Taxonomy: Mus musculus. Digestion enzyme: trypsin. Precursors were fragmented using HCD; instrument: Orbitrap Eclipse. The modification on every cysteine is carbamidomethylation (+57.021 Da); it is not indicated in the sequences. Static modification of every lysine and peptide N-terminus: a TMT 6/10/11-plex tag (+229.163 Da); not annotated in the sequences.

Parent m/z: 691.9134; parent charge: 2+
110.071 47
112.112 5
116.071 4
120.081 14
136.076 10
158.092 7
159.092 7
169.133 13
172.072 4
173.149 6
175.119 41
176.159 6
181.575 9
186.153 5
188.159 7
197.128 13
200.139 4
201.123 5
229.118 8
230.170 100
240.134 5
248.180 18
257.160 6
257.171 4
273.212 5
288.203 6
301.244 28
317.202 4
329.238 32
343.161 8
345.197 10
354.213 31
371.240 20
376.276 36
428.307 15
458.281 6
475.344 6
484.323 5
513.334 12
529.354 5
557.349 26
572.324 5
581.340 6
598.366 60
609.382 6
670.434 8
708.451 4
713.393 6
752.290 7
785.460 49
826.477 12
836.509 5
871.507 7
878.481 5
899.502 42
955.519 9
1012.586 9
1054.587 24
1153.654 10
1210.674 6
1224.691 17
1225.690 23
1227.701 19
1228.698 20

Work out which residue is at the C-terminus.
That is arginine (R).

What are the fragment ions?
175.119 (y1) | 371.240 (y3) | 484.323 (y4) | 598.366 (y5) | 713.393 (y6) | 826.477 (y7) | 955.519 (y8) | 1054.587 (y9) | 329.238 (b1) | 428.307 (b2) | 557.349 (b3) | 670.434 (b4) | 785.460 (b5) | 899.502 (b6) | 1012.586 (b7) | 158.092 (y1-NH3) | 257.160 (y2-NH3) | 354.213 (y3-NH3) | 581.340 (y5-NH3) | 301.244 (a1) | 529.354 (a3) | 871.507 (a6) | 169.133 (internal PV-CO) | 197.128 (internal PV) | 201.123 (internal VE-CO) | 229.118 (internal VE) | 343.161 (internal LDN) | 230.170 (cleaved tag)

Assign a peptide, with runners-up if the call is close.
VVELDNIPVR
Reliability: 99%

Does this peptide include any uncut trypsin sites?
Count: 0.

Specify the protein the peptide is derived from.
Intermembrane lipid transfer protein VPS13A (Vps13a, Q5H8C4), residues 2587 to 2596.

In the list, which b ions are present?
b1, b2, b3, b4, b5, b6 and b7.

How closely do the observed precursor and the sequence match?
m/z calculated: 691.9139. Resulting error: -0.7 ppm.